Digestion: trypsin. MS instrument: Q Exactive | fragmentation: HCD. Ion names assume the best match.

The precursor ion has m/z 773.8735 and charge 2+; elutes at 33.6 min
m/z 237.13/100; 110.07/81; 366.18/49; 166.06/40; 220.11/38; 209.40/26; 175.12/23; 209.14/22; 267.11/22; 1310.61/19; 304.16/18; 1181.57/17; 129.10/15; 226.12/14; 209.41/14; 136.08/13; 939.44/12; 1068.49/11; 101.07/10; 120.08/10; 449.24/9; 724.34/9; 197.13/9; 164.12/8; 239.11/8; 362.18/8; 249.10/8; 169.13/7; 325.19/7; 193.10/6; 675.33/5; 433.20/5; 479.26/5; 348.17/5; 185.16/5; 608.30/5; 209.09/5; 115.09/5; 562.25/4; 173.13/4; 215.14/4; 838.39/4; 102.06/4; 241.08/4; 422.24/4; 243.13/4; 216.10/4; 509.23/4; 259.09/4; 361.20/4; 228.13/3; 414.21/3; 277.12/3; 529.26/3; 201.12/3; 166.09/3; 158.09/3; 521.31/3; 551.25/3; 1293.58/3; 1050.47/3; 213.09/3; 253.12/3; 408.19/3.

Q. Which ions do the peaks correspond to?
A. 102.06 immonium E | 110.07 immonium H | 136.08 immonium Y | 158.09 y_1-NH3 | 175.12 y_1 | 209.14 a_2 | 215.14 internal EL-CO | 237.13 b_2 | 239.11 internal HE-CO | 241.08 internal EE-H2O | 243.13 internal EL | 249.10 internal HE-H2O | 259.09 internal EE | 267.11 internal HE | 304.16 y_2 | 348.17 b_3-H2O | 366.18 b_3 | 433.20 y_3 | 479.26 b_4 | 509.23 internal HELE | 562.25 y_4 | 608.30 b_5 | 675.33 y_5 | 724.34 y_11++ | 838.39 y_6 | 939.44 y_7 | 1050.47 y_8-H2O | 1068.49 y_8 | 1181.57 y_9 | 1293.58 y_10-NH3 | 1310.61 y_10

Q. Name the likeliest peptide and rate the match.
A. VHELETYLEEER
Confidence: confident, 99%
Runners-up: none

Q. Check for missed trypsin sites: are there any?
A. No.

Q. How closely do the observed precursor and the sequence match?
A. The theoretical m/z is 773.8728, which gives an error of +0.9 ppm.